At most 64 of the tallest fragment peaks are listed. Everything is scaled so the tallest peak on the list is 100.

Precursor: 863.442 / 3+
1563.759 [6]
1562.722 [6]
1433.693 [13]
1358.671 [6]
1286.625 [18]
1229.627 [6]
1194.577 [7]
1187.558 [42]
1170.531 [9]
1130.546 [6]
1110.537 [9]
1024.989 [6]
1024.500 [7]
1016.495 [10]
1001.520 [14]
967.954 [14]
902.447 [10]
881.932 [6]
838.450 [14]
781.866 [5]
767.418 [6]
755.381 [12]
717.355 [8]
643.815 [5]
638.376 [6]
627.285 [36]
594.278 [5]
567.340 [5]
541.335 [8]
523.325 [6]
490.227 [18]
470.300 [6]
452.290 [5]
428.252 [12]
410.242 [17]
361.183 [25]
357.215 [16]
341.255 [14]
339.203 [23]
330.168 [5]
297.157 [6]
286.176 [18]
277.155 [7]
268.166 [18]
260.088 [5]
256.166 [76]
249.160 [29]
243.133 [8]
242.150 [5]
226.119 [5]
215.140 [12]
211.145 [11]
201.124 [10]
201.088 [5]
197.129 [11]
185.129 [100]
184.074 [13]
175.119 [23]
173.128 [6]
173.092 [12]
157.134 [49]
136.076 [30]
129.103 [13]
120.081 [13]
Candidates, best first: {"LAAITALGDSLEFVGNNFKHEGER": 0.99}
Mods: none
Intensity explained: 72%
Cleavages seen: 19 of 23
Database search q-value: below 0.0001
Protein: Importin-95 (NCU02011, Q7SFM1)
Protein's organism: Neurospora crassa
Measured neutral mass: 2587.304 Da
Residues whose order the peaks leave open: L1-A2, G8-D9, S10-L11, G22-E23
Fragment matches:
ion	m/z
b2	185.129
b3	256.166
a2	157.134
y10	1187.558
y5	627.285
y3	361.183
y1	175.119
internal AIT-H2O	268.166
internal AIT	286.176
y4	490.227
y11	1286.625
internal AAIT	357.215
y17 2+	967.954
y12	1433.693
immonium F	120.081
internal IT	215.140
y6	755.381
internal TA	173.092
internal IT-H2O	197.129
y8	1016.495
internal SL	201.124
y7	902.447
y10-NH3	1170.531
y20 2+	1110.537
y12 2+	717.355
internal LE	243.133
b6	541.335
y18 2+	1024.500
b5	470.300
y15 2+	881.932
b6-H2O	523.325
internal SL-CO	173.128
y9	1130.546
y13	1562.722
y10 2+	594.278
y11 2+	643.815
internal ALG	242.150
b5-H2O	452.290
internal GDS	260.088
internal SLE	330.168
y13 2+	781.866

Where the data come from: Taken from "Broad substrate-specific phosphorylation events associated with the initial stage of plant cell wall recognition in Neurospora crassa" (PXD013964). Sample origin: Neurospora crassa. Recorded for this sample: strain: FGSC 2489; genotype: wild type; medium: Vogel's salts, pre-grown on 2% sucrose; treatment: D-galacturonic acid + L-rhamnose; dose: 1 mM each; time: 2 minute. Proteins were subjected to digestion with trypsin. Data acquired on Q Exactive.